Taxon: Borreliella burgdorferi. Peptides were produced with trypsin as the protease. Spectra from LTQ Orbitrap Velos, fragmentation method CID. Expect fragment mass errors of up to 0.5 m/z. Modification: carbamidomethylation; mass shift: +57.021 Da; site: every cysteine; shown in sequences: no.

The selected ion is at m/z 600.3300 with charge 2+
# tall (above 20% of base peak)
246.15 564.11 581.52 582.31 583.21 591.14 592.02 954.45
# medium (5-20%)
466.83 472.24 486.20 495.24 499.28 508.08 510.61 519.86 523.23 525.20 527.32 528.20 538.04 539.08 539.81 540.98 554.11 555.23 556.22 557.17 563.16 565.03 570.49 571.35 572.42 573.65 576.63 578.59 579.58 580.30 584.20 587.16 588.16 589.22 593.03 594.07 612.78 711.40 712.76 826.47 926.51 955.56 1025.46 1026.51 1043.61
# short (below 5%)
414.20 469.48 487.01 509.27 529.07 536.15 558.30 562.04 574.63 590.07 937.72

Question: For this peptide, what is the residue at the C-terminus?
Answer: Arginine, i.e. R.

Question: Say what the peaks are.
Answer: {"y2 +AR": 246.15, "y9": 1043.61, "b3 +REQ": 414.20, "b4 +I": 527.32, "b6 +AI": 711.40, "b8 +NE": 954.45, "b9 +A": 1025.46, "y4-NH3": 472.24, "b5-H2O": 580.30, "a4": 499.28, "a8": 926.51, "prec-H2O++": 591.14, "b8 isotope": 955.56}

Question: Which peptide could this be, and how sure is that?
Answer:
1. REQIAINEAR (confident, 98%)

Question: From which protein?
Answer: Small ribosomal subunit protein uS2 (rpsB, O51149), residues 168 to 177.

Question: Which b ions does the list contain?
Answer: b3, b4, b6, b8 and b9.